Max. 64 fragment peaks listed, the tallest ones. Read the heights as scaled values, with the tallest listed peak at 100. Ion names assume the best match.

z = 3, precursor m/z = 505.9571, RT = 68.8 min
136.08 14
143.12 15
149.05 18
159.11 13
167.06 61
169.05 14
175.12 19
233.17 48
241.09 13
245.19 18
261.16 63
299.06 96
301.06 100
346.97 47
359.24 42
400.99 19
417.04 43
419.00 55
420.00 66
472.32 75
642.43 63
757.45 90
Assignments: y7 (757.45) | y4 (472.32) | y6 (642.43) | y3 (359.24) | y1 (175.12) | imm Y (136.08)
Putative IDs:
1. YGLAPASVDGILALR (90%)
Precursor mass error: +2.5 ppm; Intensity explained: 30%; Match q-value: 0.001

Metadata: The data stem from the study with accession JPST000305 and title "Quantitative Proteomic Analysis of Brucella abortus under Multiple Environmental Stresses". Sample source (organism): Brucella abortus. Sample details: strain: 104-M; material: cells. Enzyme used for proteolysis: trypsin. Instrument = Q Exactive.